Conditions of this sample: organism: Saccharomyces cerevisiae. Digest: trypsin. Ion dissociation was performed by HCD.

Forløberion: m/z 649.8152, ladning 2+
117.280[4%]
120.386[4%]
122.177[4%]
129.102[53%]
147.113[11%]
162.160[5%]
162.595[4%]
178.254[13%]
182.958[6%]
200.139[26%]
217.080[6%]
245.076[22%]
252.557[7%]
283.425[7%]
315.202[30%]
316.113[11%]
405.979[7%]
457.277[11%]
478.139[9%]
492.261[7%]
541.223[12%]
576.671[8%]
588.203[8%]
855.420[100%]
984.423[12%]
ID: DEAKPADDAAPAK (99%)
Formula: C54H87N15O22
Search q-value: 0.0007
Precursor neutral mass: 1297.616 Da
Residues whose order the peaks leave open: D1-E2, P5-D8, P11-A12
Peak identities: 129.102 [y1-18] | 147.113 [y1] | 200.139 [y2-18] | 217.080 [a2] | 245.076 [b2] | 315.202 [y3] | 316.113 [b3] | 457.277 [y5] | 492.261 [y10^2+] | 541.223 [int PADDAA] | 855.420 [y9] | 984.423 [b10]